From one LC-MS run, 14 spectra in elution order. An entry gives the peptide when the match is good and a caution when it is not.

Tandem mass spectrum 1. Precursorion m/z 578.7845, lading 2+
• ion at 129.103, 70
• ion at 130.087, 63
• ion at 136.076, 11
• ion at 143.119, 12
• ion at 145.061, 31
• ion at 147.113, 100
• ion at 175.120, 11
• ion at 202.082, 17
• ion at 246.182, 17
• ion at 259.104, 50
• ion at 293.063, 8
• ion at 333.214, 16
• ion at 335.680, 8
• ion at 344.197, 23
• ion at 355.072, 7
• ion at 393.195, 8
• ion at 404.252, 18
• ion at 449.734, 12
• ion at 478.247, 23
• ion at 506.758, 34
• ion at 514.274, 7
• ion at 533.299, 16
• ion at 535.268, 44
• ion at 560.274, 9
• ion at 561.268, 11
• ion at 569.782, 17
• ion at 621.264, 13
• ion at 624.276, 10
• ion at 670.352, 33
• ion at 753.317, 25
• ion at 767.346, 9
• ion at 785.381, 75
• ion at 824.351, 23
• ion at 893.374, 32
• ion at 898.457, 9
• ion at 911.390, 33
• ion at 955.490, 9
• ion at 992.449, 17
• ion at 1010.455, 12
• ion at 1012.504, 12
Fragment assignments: y1+ +K 147.113, y2+ +V 246.182, y3+ +S 333.214, y4+ +A 404.252, y5+ +E 533.299, y6+ +H 670.352, y6++ 335.680, y7+ +D 785.381, y7++ 393.195, y8+ +I 898.457, y8++ 449.734, y9+ +G 955.490, y9++ 478.247, y10+ +G 1012.504, y10++ 506.758, y11++ +G 535.268, b2+ +SG 145.061, b3+ +G 202.082, b4+ +G 259.104, b7+ +IDH 624.276, b8+ +E 753.317, b9+ +A 824.351, b10+ +S 911.390, b11+ +V 1010.455, y1-H2O+ 129.103, y1-NH3+ 130.087, b10-H2O+ 893.374, b11-H2O+ 992.449, precursor-H2O++ 569.782
Possible peptides: {"SGGGIDHEASVK": 0.99}
Calculated monoisotopic mass: 1155.5520 Da
Error: +2.1 ppm
Bond coverage: 11 of 11

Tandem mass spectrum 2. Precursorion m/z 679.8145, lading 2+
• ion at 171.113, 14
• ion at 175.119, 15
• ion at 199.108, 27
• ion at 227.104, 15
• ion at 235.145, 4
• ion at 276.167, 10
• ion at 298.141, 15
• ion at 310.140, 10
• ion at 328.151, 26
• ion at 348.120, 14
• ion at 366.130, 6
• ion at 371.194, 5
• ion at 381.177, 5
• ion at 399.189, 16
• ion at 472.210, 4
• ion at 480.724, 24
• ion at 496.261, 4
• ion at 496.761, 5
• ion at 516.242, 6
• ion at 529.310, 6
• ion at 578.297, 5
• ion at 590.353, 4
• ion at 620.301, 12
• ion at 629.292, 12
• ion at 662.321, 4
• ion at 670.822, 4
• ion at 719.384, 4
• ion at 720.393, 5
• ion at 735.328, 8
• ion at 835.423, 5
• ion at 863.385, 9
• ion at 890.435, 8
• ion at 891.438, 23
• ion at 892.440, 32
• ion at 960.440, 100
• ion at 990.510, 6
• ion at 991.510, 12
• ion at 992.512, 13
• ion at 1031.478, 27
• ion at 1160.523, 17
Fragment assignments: y1+ +R 175.119, y2+ +T 276.167, y5+ +NTE 620.301, y6+ +D 735.328, y7+ +Q 863.385, y8+ +P 960.440, y8++ 480.724, y9+ +A 1031.478, y9++ 516.242, y10+ +E 1160.523, y11++ +P 629.292, b2+ +TP 199.108, b3+ +E 328.151, b4+ +A 399.189, y8-NH3++ 472.210, b3-H2O+ 310.140, b4-H2O+ 381.177, a2+ 171.113, a4+ 371.194, int. PE 227.104, int. PEA 298.141
Possible peptides: {"TPEAPQDNTETR": 0.99}
Calculated monoisotopic mass: 1357.6110 Da
Error: +2.5 ppm
Bond coverage: 9 of 11
Source protein: AMP deaminase (A0A8R2C5S0)

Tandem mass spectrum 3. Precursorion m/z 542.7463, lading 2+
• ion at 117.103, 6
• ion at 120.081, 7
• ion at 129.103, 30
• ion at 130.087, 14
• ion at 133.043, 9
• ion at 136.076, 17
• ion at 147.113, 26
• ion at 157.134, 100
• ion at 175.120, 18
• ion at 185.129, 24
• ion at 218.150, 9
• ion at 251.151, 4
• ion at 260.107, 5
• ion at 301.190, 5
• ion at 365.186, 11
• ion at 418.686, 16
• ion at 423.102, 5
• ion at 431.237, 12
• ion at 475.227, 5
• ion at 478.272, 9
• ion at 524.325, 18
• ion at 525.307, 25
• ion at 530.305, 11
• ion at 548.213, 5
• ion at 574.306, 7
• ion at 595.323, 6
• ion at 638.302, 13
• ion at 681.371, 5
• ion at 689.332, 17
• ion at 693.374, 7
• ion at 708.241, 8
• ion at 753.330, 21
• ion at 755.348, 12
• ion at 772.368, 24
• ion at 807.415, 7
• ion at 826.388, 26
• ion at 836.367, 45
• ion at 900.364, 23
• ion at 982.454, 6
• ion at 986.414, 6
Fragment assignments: y1+ +K 147.113, y2+ +A 218.150, y3+ +M(+15.99) 365.186, y4+ +L 478.272, y5+ +C(+57.02) 638.302, y6+ +D 753.330, y7+ +M(+15.99) 900.364, b2+ +AI 185.129, y1-H2O+ 129.103, y1-NH3+ 130.087, y3-CH4SO+ 301.190, y5-CH4SO+ 574.306, y6-CH4SO+ 689.332, y7-CH4SO+ 836.367, a2+ 157.134, int. M(+15.99)DC(+57.02) 423.102, C(cam) immonium 133.043
Possible peptides: {"AIM(+15.99)DC(+57.02)LM(+15.99)AK": 0.99}
Calculated monoisotopic mass: 1083.4763 Da
Error: +1.6 ppm
Bond coverage: 7 of 8
Source protein: Carboxylic ester hydrolase (100141431, B0FGV8)
Probable second peptide in the scan: DRM(+15.99)EC(+57.02)LNYVQQR (3+), giving y1+ 175.120, y3+ 431.237, y4+ 530.305, b4+ 548.213, y5+ 693.374, b5+ 708.241, y6+ 807.415

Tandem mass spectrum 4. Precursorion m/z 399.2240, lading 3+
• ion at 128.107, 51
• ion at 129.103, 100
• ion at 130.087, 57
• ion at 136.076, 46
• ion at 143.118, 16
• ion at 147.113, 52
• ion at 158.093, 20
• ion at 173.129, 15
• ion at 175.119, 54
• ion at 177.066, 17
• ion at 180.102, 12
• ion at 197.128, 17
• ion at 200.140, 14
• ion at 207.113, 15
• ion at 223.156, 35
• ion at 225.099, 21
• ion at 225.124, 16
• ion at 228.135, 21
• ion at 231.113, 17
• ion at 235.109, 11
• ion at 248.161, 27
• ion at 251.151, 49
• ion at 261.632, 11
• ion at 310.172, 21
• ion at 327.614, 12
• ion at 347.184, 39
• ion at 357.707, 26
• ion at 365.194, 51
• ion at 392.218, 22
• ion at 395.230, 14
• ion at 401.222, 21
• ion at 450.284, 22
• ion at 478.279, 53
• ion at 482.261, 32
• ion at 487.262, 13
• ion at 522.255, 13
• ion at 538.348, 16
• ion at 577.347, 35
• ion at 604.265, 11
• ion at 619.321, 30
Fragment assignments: y1+ +K 147.113, y2+ +T 248.161, y3+ +F 395.230, y4+ +S 482.261, y5+ +H 619.321, b2+ +HL 251.151, b3+ +N 365.194, b4+ +I 478.279, b5+ +V 577.347, b6++ +H 357.707, b7++ +S 401.222, y1-H2O+ 129.103, y1-NH3+ 130.087, b3-H2O+ 347.184, b7-H2O++ 392.218, a2+ 223.156, a4+ 450.284, int. LN-CO 200.140, int. SF-CO 207.113, int. HS 225.099, int. LN 228.135, int. SF 235.109
Possible peptides: {"HLNIVHSFTK": 0.99}
Calculated monoisotopic mass: 1194.6509 Da
Error: -0.6 ppm
Bond coverage: 8 of 9

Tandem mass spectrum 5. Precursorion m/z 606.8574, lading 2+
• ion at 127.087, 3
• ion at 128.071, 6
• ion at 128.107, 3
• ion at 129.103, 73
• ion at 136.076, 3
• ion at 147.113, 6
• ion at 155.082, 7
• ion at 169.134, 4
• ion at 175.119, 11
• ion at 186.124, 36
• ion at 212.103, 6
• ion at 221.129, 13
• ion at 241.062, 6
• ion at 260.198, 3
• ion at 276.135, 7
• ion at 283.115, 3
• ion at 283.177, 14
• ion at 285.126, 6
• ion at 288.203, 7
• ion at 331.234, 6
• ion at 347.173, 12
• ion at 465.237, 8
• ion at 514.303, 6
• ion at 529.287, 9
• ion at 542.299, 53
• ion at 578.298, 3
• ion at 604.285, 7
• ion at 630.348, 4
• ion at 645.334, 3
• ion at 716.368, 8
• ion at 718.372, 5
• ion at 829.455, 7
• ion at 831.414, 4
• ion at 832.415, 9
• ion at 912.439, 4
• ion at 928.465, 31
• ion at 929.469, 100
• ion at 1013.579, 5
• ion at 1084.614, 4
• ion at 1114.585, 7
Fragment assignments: y1+ +R 175.119, y2+ +L 288.203, y6+ 645.334, y7+ +A 716.368, y8+ +L 829.455, y10+ +AL 1013.579, y11+ +A 1084.614
Possible peptides: {"KAALLAAGNDLR": 0.90}
Calculated monoisotopic mass: 1211.6986 Da
Error: +1.3 ppm
Bond coverage: 7 of 11
Source protein: Vacuolar ATP synthase subunit D (692984, Q2F5J5)

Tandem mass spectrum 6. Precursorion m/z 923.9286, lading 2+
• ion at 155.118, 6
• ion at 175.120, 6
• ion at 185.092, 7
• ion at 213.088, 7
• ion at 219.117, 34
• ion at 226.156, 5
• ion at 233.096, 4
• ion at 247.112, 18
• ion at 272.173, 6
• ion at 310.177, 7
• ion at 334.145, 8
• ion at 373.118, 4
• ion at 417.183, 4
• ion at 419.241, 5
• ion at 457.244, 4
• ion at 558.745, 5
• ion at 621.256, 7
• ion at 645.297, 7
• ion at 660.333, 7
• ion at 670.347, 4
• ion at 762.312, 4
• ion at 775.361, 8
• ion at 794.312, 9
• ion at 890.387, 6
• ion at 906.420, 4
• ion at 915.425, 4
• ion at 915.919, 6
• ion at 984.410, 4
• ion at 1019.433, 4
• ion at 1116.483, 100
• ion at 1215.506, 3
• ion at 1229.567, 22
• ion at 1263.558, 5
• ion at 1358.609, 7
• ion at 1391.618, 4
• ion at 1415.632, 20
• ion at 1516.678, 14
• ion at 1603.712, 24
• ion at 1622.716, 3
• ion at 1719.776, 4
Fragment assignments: y2+ +YK 310.177, y3+ +F 457.244, b2+ +KP 226.156, y12-H2O+ 1516.678, y13-H2O+ 1603.712, precursor-NH3++ 915.425, precursor-NH3++ isotope 915.919
Possible peptides: {"KPSEVQDDEYAQFYK": 0.60, "another sequence or form": 0.40}

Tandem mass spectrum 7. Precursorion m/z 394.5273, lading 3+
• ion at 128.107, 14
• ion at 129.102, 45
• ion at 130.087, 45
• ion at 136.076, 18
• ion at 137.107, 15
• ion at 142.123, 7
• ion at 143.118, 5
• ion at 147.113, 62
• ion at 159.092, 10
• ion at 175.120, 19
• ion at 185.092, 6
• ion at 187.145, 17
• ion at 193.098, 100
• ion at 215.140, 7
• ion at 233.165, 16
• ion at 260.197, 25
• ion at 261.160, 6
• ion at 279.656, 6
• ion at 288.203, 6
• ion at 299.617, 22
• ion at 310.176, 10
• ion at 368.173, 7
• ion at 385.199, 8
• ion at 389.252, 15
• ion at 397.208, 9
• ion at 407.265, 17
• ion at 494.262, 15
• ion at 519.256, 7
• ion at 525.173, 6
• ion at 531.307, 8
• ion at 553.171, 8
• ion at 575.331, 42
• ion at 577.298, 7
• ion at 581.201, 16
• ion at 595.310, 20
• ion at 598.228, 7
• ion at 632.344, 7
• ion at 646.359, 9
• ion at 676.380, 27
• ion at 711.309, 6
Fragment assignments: y1+ +K 147.113, y2+ +L 260.197, y3+ +F 407.265, y1-H2O+ 129.102, y1-NH3+ 130.087, y3-H2O+ 389.252, b3-CH4SO+ 368.173, b5-CH4SO+ 598.228, b6-CH4SO+ 711.309
Possible peptides: {"M(+15.99)FHDDLFLK": 0.90}
Calculated monoisotopic mass: 1180.5587 Da
Error: +1.2 ppm
Bond coverage: 3 of 8
Source protein: Cameo1 (Cameo1, D2KXB2)

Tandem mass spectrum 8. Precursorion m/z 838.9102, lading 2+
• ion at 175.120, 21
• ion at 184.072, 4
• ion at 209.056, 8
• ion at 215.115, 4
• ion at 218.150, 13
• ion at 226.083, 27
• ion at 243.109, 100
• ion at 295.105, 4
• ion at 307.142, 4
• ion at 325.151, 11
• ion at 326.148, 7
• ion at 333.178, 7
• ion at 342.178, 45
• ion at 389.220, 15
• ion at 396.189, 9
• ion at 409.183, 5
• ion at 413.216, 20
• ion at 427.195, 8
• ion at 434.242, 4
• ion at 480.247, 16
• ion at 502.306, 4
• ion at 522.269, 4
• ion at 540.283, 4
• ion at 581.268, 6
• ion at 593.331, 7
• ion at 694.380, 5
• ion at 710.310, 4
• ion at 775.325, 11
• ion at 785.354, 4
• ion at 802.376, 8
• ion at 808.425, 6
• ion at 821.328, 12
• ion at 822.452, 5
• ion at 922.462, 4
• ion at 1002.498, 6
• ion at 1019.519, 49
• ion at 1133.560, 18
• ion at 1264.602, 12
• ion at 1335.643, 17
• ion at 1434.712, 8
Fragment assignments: y2+ +AK 218.150, y3+ +D 333.178, y4+ +F 480.247, y5+ +I 593.331, y6+ +T 694.380, y7+ +N 808.425, y8+ +N 922.462, y9+ +P 1019.519, y10+ +N 1133.560, y11+ +M 1264.602, y12+ +A 1335.643, y13+ +V 1434.712, b2+ +NQ 243.109, b3+ +V 342.178, b4+ +A 413.216, y9-NH3+ 1002.498, b2-NH3+ 226.083, b3-NH3+ 325.151, b4-NH3+ 396.189, a2+ 215.115, int. NPN 326.148, int. PNNT 427.195, int. PNNTI 540.283
Possible peptides: {"NQVAMNPNNTIFDAK": 0.99}
Calculated monoisotopic mass: 1675.7988 Da
Error: +4.2 ppm
Bond coverage: 12 of 14
Source protein: Heat shock 70 kDa protein cognate 4 (BmHSC70-4, Q8N0P2)

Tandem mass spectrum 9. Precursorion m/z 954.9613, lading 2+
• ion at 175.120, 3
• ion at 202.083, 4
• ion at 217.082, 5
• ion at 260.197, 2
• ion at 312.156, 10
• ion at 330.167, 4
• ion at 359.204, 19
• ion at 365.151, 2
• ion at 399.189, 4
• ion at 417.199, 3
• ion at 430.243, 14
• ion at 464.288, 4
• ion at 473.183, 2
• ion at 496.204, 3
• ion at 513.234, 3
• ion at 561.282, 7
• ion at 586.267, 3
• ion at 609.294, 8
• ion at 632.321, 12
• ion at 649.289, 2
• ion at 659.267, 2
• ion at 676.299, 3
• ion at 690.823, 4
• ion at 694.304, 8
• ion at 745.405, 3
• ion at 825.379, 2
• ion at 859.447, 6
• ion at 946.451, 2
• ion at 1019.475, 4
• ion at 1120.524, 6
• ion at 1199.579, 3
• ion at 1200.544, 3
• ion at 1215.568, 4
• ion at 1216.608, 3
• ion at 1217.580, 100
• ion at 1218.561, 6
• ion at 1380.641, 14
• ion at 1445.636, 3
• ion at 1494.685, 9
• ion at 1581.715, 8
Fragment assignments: y2+ +LK 260.197, y4+ +GF 464.288, b11+ 1445.636, b13++ +GF 825.379, precursor-NH3++ 946.451
Possible peptides: {"KYTFDREENFDGFLK": 0.60, "another sequence or form": 0.40}
Probable second peptide in the scan: DTLSNYPTC(+57.02)NIAMAPSR (2+), giving y1+ 175.120, b2+ 217.082, b3+ 330.167, y3+ 359.204, b4+ 417.199, y4+ 430.243, y5+ 561.282, y6+ 632.321, b6+ 694.304, y7+ 745.405, y8+ 859.447, y9+ 1019.475, y10+ 1120.524, y11+ 1217.580, y12+ 1380.641, y13+ 1494.685, y14+ 1581.715

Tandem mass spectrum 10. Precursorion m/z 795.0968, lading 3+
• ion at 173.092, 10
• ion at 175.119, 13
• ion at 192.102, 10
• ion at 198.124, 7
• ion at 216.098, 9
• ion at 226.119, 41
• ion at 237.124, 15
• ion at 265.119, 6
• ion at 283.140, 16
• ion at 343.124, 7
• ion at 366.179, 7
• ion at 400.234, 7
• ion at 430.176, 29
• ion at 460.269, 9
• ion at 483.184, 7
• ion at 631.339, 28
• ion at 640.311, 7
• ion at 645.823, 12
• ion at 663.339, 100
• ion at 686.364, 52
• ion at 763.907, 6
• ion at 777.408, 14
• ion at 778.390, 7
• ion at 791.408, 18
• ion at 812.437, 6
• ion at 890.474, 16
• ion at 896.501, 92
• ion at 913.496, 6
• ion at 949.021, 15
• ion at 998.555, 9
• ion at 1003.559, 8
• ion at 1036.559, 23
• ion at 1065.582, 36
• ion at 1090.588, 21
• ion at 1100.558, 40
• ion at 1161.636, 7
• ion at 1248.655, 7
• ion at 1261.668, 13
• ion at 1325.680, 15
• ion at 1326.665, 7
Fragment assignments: y1+ +R 175.119, y9+ 812.437, y12+ +PGV 1065.582, y19++ 913.496, y20++ +A 949.021, y21++ +V 998.555, b2+ +TA 173.092
Possible peptides: {"TASQVAALDIGYKPGVGGALQGGPR": 0.90}
Calculated monoisotopic mass: 2382.2656 Da
Error: +1.3 ppm
Bond coverage: 7 of 24
Source protein: NADH-ubiquinone oxidoreductase 75 kDa subunit, mitochondrial (A0A8R2AP21)

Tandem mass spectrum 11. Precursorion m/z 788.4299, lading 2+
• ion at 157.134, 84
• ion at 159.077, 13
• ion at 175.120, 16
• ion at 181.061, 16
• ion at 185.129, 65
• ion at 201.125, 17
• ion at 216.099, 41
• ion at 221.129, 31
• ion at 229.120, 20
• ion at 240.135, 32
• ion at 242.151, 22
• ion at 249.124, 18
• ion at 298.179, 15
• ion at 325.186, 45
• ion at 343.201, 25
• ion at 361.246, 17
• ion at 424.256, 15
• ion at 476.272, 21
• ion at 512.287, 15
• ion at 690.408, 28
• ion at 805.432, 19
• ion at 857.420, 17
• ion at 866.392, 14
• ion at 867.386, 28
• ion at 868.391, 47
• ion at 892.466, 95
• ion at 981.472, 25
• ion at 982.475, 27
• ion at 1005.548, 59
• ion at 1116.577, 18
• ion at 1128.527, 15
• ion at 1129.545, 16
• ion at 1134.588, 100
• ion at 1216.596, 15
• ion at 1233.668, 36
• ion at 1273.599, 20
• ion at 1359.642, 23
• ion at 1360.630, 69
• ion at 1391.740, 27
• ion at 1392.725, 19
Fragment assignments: y3+ +TIK 361.246, y4+ +D 476.272, y6+ +TL 690.408, y7+ +D 805.432, y8+ +S 892.466, y9+ +I 1005.548, y10+ +E 1134.588, y11+ +V 1233.668, y13+ +GT 1391.740, b2+ +AL 185.129, b3+ +G 242.151, b4+ +T 343.201, y10-H2O+ 1116.577, b4-H2O+ 325.186, b5-H2O+ 424.256, a2+ 157.134, int. GT 159.077, int. TV 201.125, int. VE 229.120
Possible peptides: {"ALGTVEISDTLDTIK": 0.99}
Calculated monoisotopic mass: 1574.8403 Da
Error: +3.1 ppm
Bond coverage: 10 of 14
Source protein: Venom dipeptidyl peptidase 4 (A0A8R2AMY6)

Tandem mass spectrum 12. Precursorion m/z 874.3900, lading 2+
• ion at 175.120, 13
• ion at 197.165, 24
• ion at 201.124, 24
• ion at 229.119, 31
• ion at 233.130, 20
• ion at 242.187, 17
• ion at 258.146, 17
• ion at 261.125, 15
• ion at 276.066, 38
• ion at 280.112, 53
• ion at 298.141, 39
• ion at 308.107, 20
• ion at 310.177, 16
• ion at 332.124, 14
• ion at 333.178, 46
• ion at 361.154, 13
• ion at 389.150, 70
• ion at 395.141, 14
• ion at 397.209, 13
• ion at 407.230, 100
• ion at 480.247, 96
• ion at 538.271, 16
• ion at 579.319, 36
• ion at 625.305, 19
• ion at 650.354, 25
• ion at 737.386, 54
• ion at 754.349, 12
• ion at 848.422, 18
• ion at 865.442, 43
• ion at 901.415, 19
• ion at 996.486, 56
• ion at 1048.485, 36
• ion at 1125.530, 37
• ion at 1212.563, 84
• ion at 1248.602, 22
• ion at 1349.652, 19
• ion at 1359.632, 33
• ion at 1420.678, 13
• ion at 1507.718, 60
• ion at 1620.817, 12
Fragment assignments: y3+ +GEK 333.178, y4+ +F 480.247, y5+ +V 579.319, y6+ +A 650.354, y7+ +S 737.386, y8+ +Q 865.442, y9+ +M 996.486, y10+ +E 1125.530, y11+ +S 1212.563, y12+ +F 1359.632, b2+ +ID 229.119, b3+ +C(+57.02) 389.150, y2-H2O+ 258.146, y8-NH3+ 848.422, a2+ 201.124, a3+ 361.154, int. DC(+57.02) 276.066, int. C(+57.02)F-CO 280.112, int. C(+57.02)F 308.107, int. C(+57.02)FS 395.141
Possible peptides: {"IDC(+57.02)FSEMQSAVFGEK": 0.99}
Calculated monoisotopic mass: 1746.7593 Da
Error: +3.5 ppm
Bond coverage: 11 of 14
Source protein: Nucleolar protein 56 (A0A8R2R4M6)
Probable second peptide in the scan: KISATSIFFESMPYK (2+), giving b2+ 242.187, y2+ 310.177, y3+ 407.230, y4+ 538.271, y5+ 625.305, y6+ 754.349, y7+ 901.415, y8+ 1048.485, y10+ 1248.602, y11+ 1349.652, y13+ 1507.718

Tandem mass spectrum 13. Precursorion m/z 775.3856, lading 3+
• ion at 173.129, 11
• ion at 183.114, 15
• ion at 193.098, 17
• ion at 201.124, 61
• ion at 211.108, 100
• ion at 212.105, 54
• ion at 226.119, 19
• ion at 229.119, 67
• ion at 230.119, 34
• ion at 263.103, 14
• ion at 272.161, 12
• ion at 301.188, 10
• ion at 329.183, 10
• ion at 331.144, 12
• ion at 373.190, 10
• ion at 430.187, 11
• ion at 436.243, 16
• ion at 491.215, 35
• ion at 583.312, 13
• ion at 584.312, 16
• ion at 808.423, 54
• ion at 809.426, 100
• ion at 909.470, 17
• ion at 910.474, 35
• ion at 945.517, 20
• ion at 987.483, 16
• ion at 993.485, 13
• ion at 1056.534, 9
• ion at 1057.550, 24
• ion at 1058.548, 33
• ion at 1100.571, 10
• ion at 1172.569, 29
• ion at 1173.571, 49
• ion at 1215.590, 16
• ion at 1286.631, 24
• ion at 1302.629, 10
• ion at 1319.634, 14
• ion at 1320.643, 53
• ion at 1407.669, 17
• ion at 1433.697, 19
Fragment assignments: y8+ 987.483, y9+ +L 1100.571, y10+ +D 1215.590, y11+ +A 1286.631, y12+ +F 1433.697, b4+ 329.183, b3-H2O+ 212.105, b13-NH3+ 1320.643, a4+ 301.188
Possible peptides: {"GTAVYGITQFADLSYEEFGKK": 0.90}
Calculated monoisotopic mass: 2323.1372 Da
Error: -1.0 ppm
Bond coverage: 6 of 20
Source protein: Cysteine proteinase (A0A8R2C5E0)

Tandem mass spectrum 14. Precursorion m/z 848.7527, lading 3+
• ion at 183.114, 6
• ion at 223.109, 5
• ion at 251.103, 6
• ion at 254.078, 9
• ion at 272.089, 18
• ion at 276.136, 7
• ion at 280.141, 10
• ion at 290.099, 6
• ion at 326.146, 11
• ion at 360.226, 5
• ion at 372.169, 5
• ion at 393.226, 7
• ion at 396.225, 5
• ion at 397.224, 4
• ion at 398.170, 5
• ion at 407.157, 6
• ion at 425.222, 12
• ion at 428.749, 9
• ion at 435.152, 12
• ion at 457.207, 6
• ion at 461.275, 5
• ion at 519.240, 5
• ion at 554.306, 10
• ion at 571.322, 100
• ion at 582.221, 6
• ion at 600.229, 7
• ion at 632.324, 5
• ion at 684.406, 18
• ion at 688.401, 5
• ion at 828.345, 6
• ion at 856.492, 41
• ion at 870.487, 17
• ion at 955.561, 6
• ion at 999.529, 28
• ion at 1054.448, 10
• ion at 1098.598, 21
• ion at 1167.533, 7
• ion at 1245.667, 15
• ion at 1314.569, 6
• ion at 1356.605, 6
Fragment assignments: y4+ 461.275, y6+ +VQ 688.401, y8+ +PA 856.492, y8++ 428.749, y9+ +V 955.561, b3+ +FSH 372.169, b4+ +F 519.240, b5+ +I 632.324, b8+ +C(+57.02)FD 1054.448, b9+ +L 1167.533, b10+ +M(+15.99) 1314.569, y5-H2O+ 571.322, int. FQ 276.136, int. QVPA 396.225
Possible peptides: {"FSHFIC(+57.02)FDLM(+15.99)FQVPAVQSVQK": 0.70, "FSHFIC(+57.02)FDIM(+15.99)FQVPAVQSVQK": 0.30}

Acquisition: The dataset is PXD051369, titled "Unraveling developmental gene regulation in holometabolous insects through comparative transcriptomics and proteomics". Species of origin: Bombyx mori. The sample: material: whole animal; time: pupa, day 3 post-pupation; stage: pupa. Proteins were cut into peptides with trypsin. Which instrument and fragmentation? Orbitrap Exploris 480 and HCD.